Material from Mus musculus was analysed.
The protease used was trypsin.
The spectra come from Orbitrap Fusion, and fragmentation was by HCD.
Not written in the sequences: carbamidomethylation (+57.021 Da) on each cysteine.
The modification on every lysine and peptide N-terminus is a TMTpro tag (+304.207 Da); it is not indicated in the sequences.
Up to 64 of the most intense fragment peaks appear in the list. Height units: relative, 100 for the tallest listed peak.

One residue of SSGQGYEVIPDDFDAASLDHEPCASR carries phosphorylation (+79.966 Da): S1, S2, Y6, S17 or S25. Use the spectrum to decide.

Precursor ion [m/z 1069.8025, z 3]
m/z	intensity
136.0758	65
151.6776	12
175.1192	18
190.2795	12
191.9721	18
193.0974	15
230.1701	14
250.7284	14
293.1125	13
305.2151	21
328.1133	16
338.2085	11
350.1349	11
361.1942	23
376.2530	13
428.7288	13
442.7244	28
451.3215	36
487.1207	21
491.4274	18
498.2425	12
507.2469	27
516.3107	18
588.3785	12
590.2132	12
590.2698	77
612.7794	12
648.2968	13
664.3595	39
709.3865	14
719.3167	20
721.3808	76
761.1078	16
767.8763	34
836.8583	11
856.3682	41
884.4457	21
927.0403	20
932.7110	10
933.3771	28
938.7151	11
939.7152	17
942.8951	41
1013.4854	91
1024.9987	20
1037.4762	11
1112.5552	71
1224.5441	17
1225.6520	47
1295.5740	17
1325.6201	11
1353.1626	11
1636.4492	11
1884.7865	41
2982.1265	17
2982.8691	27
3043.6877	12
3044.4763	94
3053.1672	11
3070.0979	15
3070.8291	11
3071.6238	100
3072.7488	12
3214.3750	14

The ions y5 at 590.2698, y6 at 719.3167 and y7 at 856.3682 fit S17 and not S25. Looking at b7 at 1013.4854, b8 at 1112.5552 and b9 at 1225.6520, the match is with S17, not with Y6. b5 at 721.3808, b7 at 1013.4854 and b8 at 1112.5552 will fit S17 but will not fit S2. Site: S17. Peptide: SSGQGYEVIPDDFDAAS(ph)LDHEPCASR.

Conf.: near certain, 99%
Annotated peaks: b7 at 1013.4854, y5 at 590.2698, b5 at 721.3808, b8 at 1112.5552, imm(Y) at 136.0758, b9 at 1225.6520, y17-H3PO4++ at 942.8951, y7 at 856.3682, y17-H3PO4 at 1884.7865, b4 at 664.3595, tag ion at 305.2151, b6 at 884.4457, y6 at 719.3167, y1 at 175.1192, y12-H3PO4 at 1295.5740, y11-H3PO4 at 1224.5441, PDD internal at 328.1133, y12-H3PO4++ at 648.2968, YE internal at 293.1125, PDDFD internal at 590.2132, y11-H3PO4++ at 612.7794, y15-H3PO4++ at 836.8583, GYE internal at 350.1349